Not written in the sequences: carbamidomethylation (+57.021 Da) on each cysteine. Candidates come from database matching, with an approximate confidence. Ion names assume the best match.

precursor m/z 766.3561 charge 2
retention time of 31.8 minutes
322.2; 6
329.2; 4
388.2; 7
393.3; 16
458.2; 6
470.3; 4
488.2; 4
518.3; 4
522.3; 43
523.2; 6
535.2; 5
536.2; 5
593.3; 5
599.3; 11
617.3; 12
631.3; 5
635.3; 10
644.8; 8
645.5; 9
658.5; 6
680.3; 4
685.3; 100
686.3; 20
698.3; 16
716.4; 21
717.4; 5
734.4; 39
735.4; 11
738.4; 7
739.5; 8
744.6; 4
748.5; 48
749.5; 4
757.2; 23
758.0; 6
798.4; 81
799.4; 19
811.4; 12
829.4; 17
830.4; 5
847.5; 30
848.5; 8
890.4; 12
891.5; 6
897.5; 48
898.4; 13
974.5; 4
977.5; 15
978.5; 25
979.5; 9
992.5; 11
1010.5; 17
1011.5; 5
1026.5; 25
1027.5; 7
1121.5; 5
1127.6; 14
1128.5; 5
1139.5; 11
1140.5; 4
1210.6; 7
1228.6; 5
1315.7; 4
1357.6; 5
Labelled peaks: 685.3 [y5], 798.4 [y6], 897.5 [y7], 522.3 [y4], 734.4 [b7], 847.5 [b8], 1026.5 [y8], 757.2 [precursor-H2O(2+)], 716.4 [b7-H2O], 686.3 [y5 iso1], 799.4 [y6 iso1], 1010.5 [b9], 829.4 [b8-H2O], 393.3 [y3], 1127.6 [y9], 898.4 [y7 iso1], 617.3 [b6-H2O], 735.4 [b7 iso1], 1139.5 [b10], 992.5 [b9-H2O], 635.3 [b6], 848.5 [b8 iso1], 1027.5 [y8 iso1], 388.2 [b4-NH3], 523.2 [y4 iso1], 658.5 [y11(2+)], 322.2 [y2], 1011.5 [b9 iso1], 1357.6 [b12], 1128.5 [y9 iso1], 830.4 [b8-H2O iso1], 1121.5 [b10-H2O], 1228.6 [y10], 717.4 [b7-H2O iso1], 1140.5 [b10 iso1], 1315.7 [y11], 488.2 [b5-H2O]
ID: TDSTTEVIYEAM[Oxidation]R
Confidence: confident
PTMs: oxidation on M12
Molecular formula: C63H102N16O26S
Monoisotopic mass: 1530.6872 Da
Backbone bonds with an ion: 11 of 12
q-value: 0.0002
Measured neutral mass: 1530.698 Da
Order taken from the database: T1-D2

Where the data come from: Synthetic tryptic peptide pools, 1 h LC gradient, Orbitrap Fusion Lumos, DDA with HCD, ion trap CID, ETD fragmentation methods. The sample: run type: standard; material: synthetic tryptic peptide pool. These are CID spectra. Low-resolution MS/MS; allow 0.5 m/z on fragment masses. Source: synthetic peptides.